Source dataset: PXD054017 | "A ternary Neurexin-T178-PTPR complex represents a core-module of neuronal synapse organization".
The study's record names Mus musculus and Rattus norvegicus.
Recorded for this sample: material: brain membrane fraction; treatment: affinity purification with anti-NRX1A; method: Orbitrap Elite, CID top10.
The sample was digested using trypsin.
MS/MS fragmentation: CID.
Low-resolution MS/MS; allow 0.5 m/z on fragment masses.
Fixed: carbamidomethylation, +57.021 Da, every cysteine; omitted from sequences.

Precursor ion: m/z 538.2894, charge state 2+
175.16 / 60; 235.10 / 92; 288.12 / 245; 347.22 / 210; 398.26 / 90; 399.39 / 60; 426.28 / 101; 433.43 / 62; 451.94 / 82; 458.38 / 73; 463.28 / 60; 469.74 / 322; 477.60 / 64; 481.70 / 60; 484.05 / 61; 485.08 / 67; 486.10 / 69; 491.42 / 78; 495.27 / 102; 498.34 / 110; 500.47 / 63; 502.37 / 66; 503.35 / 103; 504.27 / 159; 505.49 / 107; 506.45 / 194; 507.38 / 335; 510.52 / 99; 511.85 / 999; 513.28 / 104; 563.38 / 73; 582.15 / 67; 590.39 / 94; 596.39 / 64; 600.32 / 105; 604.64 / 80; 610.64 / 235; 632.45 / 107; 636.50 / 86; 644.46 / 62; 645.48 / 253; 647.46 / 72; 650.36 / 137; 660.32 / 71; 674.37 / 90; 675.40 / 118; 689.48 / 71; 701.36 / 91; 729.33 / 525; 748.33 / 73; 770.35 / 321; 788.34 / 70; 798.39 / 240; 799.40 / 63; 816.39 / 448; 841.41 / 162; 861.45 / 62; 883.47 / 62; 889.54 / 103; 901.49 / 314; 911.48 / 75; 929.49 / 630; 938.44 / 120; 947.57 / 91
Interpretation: [Formyl]-RIQSSESLK
Posterior probability: 60%
Next best: RIQS[Formyl]SESLK (5%)
Localization is not certain.
Precursor neutral mass: 1074.564 Da
Fragment matches (first sequence): y3 347.22, a3 398.26, b3 426.28, y4-H2O 458.38, b4-H2O 495.27, b4 513.28, y5 563.38, b5 600.32, y6 650.36, a6 701.36, b6 729.33, b7-H2O 798.39, b7 816.39, b8-H2O 911.48, b8 929.49